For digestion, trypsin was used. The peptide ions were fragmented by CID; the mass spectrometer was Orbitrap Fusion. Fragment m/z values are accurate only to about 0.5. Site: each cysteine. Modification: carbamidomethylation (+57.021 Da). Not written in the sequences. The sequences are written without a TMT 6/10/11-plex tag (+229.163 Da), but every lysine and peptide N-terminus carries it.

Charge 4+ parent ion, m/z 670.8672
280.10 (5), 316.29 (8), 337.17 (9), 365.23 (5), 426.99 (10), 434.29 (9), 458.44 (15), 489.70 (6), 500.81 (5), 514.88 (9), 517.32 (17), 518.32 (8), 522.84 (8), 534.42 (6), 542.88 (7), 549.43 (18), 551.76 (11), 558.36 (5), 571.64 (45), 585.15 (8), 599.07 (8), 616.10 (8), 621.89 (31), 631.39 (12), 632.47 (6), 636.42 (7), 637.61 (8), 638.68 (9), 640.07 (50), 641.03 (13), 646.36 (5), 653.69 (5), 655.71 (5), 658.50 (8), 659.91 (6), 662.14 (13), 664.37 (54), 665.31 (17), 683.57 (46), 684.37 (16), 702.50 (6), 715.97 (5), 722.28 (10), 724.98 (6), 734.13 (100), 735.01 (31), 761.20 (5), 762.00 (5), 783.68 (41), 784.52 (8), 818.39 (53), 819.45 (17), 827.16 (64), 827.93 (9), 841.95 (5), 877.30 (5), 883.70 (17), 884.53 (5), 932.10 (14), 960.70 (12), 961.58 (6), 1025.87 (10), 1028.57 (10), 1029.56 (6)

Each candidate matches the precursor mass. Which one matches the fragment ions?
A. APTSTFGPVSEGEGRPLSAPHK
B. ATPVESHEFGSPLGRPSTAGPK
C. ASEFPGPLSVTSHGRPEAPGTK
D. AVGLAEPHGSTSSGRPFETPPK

Option C, ASEFPGPLSVTSHGRPEAPGTK.

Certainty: near certain
Fragment annotation: 316.29: y(4) 2+, 458.44: b(7) 2+, 517.32: b(3), 518.32: b(3) isotope, 522.84: y(13) 3+, 534.42: y(3), 542.88: y(8) 2+, 551.76: y(14) 3+, 571.64: y(9) 2+, 585.15: b(15) 3+, 621.89: y(16) 3+, 631.39: y(4), 632.47: y(4) isotope, 640.07: y(10) 2+, 646.36: b(4)-H2O, 658.50: b(11) 2+, 664.37: b(4), 665.31: b(4) isotope, 683.57: y(11) 2+, 702.50: y(5), 722.28: y(19) 3+, 734.13: y(12) 2+, 783.68: y(13) 2+, 818.39: b(6), 819.45: b(6) isotope, 827.16: y(14) 2+, 883.70: y(15) 2+, 932.10: y(16) 2+, 960.70: y(17) 2+, 1025.87: b(18) 2+, 1028.57: b(8), 1029.56: b(8) isotope